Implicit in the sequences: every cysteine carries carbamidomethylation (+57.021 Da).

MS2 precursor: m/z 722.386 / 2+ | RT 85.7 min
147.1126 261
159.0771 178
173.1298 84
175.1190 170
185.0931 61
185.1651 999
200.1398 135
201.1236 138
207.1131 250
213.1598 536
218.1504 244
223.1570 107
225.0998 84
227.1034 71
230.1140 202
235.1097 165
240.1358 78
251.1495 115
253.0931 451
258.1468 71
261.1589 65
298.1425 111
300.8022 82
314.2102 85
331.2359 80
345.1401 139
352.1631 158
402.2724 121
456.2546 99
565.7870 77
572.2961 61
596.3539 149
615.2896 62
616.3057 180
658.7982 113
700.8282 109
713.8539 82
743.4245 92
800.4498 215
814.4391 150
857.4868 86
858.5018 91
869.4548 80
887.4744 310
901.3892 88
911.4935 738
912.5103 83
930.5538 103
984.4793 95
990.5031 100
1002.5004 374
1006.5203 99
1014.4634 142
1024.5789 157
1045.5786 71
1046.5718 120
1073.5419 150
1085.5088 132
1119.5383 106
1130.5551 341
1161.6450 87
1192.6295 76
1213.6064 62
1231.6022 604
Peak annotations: {"y1+": 147.1126, "internal TG": 159.0771, "a2+": 185.1651, "y2-H2O+": 200.1398, "y2-NH3+": 201.1236, "b2+": 213.1598, "y2+": 218.1504, "internal TGA": 230.1140, "internal VTG-H2O": 240.1358, "internal VTG": 258.1468, "b3+": 314.2102, "y3+": 331.2359, "internal TGAD": 345.1401, "y4+": 402.2724, "y12++": 565.7870, "y6+": 596.3539, "y13++": 616.3057, "y7+": 743.4245, "y8+": 800.4498, "y9-H2O+": 869.4548, "y9+": 887.4744, "y10-H2O+": 984.4793, "y10+": 1002.5004, "y11+": 1073.5419, "y12+": 1130.5551, "y13-H2O+": 1213.6064, "y13+": 1231.6022}
Proposed peptide: LVTGADSGFGHALAK, 99%
Modified residues: none; Chemical formula: C64H102N18O20; Theoretical neutral mass: 1442.7518 Da; Intensity explained: 55%; Backbone bonds with an ion: 12 of 14; From protein: Estradiol 17-beta-dehydrogenase 2 (Hsd17b2, Q62730); Measured neutral mass: 1442.757 Da; Cleavage: one end was not made by the enzyme; Residues whose order the peaks leave open: L1-V2, G10-H11

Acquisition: The analysed material came from Rattus norvegicus. Liver homogenized in sodium deoxycholate buffer, reduced/alkylated (TCEP, chloroacetamide), trypsin digested, SDB-RPS StageTip cleanup; nanoLC C18 120 min gradient, Q Exactive HF-X DDA top20 HCD positive mode; MaxQuant LFQ. Conditions of this sample: strain: Sprague-Dawley; material: liver; treatment: disulfiram; dose: 100 mg/kg body weight; medium: standard diet; time: 12 weeks. Digestion of the proteins employed trypsin. Tandem mass spectra were obtained by HCD.